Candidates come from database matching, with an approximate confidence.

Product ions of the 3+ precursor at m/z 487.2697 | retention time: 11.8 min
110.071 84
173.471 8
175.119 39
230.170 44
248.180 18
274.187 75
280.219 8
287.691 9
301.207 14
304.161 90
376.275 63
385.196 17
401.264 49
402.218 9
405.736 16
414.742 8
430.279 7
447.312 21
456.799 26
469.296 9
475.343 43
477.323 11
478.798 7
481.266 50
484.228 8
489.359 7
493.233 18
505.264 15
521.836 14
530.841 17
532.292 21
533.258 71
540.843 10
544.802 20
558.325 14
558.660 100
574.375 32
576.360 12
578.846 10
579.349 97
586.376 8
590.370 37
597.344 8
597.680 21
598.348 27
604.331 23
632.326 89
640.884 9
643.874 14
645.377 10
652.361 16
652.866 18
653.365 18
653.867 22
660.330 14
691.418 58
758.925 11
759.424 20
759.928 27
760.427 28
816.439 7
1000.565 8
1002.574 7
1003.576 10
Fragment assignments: 376.28: y1 +K(tmt); 475.34: y2 +V; 590.37: y3 +D; 691.42: y4 +T; 414.74: y5++ +H; 402.22: b2 +(tmt)-DG; 533.26: b3 +M; 632.33: b4 +V; 385.20: b5++ +H; 493.23: b7++ +TD; 405.74: y5-H2O++; 484.23: b7-H2O++; 505.26: a3; 604.33: a4; 481.27: precursor-H2O+++; 110.07: H immonium; 230.17: whole tag
Top candidate: (tmt)-DGMVHTDVK(tmt)
Reliability: 0.99
Competing matches: none
Modified residues: a TMT 6/10/11-plex tag on the N-terminus and a TMT 6/10/11-plex tag on K9
Matched intensity: 38%
Bonds covered: 7 of 8
From protein: non-specific serine/threonine protein kinase (CTHT_0070000, G0SHH1)
Residues: 134-142
Measured neutral mass: 1458.787 Da
Likely also present: (tmt)-ASSGINGAPTK(tmt), charge 3, m/z 487.62; its peaks: 477.32: y2; 532.29: b4; 574.38: y3; 645.38: b5; 816.44: b7

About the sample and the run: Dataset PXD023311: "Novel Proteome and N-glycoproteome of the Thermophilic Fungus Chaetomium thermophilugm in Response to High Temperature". The sample comes from Thermochaetoides thermophila. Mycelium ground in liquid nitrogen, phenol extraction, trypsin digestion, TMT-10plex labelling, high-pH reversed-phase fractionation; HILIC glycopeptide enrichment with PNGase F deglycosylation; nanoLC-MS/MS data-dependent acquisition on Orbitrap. Proteolysis was carried out with trypsin. Spectra were recorded on Q Exactive Plus using HCD fragmentation.